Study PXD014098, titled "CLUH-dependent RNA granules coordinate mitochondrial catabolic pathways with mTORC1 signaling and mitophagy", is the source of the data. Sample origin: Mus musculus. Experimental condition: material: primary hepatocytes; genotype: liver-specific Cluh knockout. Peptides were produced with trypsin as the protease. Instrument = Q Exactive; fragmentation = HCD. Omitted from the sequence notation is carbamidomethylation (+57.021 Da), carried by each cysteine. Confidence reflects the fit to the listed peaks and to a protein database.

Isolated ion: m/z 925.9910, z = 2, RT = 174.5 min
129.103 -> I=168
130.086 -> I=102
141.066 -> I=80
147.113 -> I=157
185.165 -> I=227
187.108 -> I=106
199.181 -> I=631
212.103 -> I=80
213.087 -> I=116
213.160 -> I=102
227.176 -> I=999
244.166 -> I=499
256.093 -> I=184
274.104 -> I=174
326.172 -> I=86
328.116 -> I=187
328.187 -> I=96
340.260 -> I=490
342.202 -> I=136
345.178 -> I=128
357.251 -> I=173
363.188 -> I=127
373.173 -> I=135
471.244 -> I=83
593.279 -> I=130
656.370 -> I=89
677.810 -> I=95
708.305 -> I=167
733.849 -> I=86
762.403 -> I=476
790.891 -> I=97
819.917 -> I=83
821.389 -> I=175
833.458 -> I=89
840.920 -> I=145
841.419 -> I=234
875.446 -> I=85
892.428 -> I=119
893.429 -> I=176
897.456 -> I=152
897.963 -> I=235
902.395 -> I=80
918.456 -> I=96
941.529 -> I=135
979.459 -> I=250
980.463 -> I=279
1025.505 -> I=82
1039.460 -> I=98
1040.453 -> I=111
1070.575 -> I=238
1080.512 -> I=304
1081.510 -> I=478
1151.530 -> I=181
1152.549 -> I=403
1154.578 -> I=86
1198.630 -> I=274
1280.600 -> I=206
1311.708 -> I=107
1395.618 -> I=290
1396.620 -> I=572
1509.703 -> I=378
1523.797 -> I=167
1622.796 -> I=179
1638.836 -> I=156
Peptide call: IVDPDLQENLEEVLPK
Confidence: secure
Mass error: +0.1 ppm; Intensity explained: 29%; Organism: Mus musculus; Measured neutral mass: 1849.967 Da; Specificity: one end was not made by the enzyme
Peak labels:
129.10 → y1-H2O
130.09 → y1-NH3
147.11 → y1
185.17 → a2
213.16 → b2
244.17 → y2
326.17 → internal PDL
328.12 → internal DPD
328.19 → b3
342.20 → internal EVL
357.25 → y3
471.24 → internal LEEV
762.40 → y13^2
819.92 → y14^2
893.43 → b8-NH3
941.53 → y8
1070.58 → y9
1198.63 → y10
1311.71 → y11
1523.80 → y13
1638.84 → y14